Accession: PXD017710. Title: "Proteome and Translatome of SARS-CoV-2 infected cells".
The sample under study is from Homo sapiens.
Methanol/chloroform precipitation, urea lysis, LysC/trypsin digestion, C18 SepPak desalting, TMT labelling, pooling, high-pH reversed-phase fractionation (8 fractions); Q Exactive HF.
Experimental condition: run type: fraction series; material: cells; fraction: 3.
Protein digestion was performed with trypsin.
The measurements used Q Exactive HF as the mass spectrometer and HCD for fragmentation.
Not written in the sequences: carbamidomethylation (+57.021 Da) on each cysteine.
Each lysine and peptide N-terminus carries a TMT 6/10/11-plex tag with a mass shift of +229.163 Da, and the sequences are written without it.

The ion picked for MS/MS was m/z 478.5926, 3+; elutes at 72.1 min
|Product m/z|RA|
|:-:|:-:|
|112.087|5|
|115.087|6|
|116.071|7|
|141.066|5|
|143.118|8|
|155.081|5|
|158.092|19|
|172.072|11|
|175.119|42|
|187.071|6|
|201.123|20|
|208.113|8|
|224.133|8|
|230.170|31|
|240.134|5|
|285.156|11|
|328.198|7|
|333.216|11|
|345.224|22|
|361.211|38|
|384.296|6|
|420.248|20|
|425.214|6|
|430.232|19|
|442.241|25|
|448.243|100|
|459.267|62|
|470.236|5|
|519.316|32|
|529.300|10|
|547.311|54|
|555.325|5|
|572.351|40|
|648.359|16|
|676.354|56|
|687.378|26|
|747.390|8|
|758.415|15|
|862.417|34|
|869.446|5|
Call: MSVEADINGLR, near certain
Mods: only the fixed ones
Elemental formula: C57[13C]4H105N16[15N]O20S
Precursor mass error: +0.9 ppm
Matched intensity: 89%
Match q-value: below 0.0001
Observed mass: 1432.756 Da
Stretches of unproven order: G9-L10
Assigned peaks: 112.087 = Imm-R-NH3, 158.092 = y1-NH3, 172.072 = int NG, 175.119 = y1, 187.071 = int AD, 230.170 = tag ion, 285.156 = int ING, 328.198 = y3-NH3, 333.216 = a1, 345.224 = y3, 361.211 = b1, 420.248 = a2, 430.232 = b2-H2O, 442.241 = y4-NH3, 448.243 = b2, 459.267 = y4, 519.316 = a3, 529.300 = b3-H2O, 547.311 = b3, 555.325 = y5-NH3, 572.351 = y5, 648.359 = a4, 676.354 = b4, 687.378 = y6, 747.390 = b5, 758.415 = y7, 862.417 = b6, 869.446 = y8-H2O